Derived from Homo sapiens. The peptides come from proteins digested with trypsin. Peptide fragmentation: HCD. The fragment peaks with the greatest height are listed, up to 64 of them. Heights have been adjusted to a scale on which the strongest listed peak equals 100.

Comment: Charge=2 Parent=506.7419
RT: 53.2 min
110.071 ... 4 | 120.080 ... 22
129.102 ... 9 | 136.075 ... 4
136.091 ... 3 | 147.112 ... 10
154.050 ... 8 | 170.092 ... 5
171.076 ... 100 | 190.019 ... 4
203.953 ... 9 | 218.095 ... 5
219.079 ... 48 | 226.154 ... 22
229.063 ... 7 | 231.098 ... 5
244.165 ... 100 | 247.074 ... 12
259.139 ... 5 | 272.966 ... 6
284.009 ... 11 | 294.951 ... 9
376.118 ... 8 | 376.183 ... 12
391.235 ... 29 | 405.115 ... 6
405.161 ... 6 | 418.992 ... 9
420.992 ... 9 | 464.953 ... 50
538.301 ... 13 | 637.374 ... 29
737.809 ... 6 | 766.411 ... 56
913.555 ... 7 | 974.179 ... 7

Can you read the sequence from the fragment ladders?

The precursor appears at m/z 506.7419 with charge 2+; its neutral mass is 1011.469 Da.

y series, C-terminal end first, starting from the mass of water plus a proton (19.018):
y1 147.112: +128.094 = K
y2 244.165: +97.053 = P
y3 391.235: +147.070 = F
y4 538.301: +147.066 = F
y5 637.374: +99.073 = V
y6 766.411: +129.037 = E
From the last y ion up to MH+: 246.07 = a mass that would fit D + M

Start at 1.007 (a proton) and follow the b series from the N-terminus:
b2 247.074: +246.067 = a mass that would fit D + M
b3 376.118: +129.044 = E

These singly charged ions give only part of the sequence: <gap 246.067>EVFFPK.

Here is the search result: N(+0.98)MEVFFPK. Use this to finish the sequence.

Gap 246.067 -> N(+0.98)M (246.067)
Its calculated mass is 1011.474 Da, and the precursor gives 1011.469.

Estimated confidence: confident
Peak identities: 244.165: y2, 766.411: y6, 219.079: a2, 637.374: y5, 391.235: y3, 120.080: Imm-F, 226.154: y2-H2O, 538.301: y4, 376.183: int EVF, 247.074: b2, 147.112: y1, 129.102: y1-H2O, 376.118: b3, 229.063: b2-H2O